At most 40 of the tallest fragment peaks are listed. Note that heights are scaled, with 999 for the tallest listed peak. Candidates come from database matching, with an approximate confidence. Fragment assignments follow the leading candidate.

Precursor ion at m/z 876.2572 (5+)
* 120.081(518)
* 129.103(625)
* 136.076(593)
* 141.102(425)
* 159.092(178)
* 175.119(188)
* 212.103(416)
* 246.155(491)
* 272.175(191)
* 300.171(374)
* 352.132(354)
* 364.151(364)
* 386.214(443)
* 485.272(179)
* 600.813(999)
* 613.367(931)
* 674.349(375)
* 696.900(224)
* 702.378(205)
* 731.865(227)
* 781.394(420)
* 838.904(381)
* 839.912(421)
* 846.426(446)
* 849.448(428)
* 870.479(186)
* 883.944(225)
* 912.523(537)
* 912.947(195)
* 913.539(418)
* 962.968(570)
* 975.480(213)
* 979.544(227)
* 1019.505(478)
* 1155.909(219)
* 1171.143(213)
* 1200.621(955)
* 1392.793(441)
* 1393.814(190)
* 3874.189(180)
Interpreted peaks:
175.119,y1 +R
246.155,y2 +A
846.426,y7
975.480,y8 +E
1200.621,y10 +PK
600.813,y10 2+
674.349,y11 2+ +F
731.865,y12 2+ +D
781.394,y13 2+ +V
838.904,y14 2+ +D
962.968,y16 2+ +TF
1019.505,y17 2+ +I
300.171,b2 +LW
912.523,b8
272.175,a2
212.103,internal-PN
364.151,internal-TFD
120.081,imm F
159.092,imm W
ID: LWKKGEGLPNFDNNNIKGSLIITFDVDFPKEQLTEEAR at M+1 (likely); alternatively LWKKGEGLPNFDN[Deamidated]NNIKGSLIITFDVDFPKEQLTEEAR (long shot); alternatively LWKKGEGLPNFDNNN[Deamidated]IKGSLIITFDVDFPKEQLTEEAR (long shot); alternatively LWKKGEGLPNFDNN[Deamidated]NIKGSLIITFDVDFPKEQLTEEAR (long shot)
Source protein: DnaJ homolog subfamily B member 11 (DNAJB11, Q9UBS4); Residues: 299-336; Taxon: Homo sapiens; Measured neutral mass: 4376.250 Da (M+1 peak)

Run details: The sample was obtained from Homo sapiens. Peptides were produced with trypsin as the protease. Fragmentation was carried out by HCD.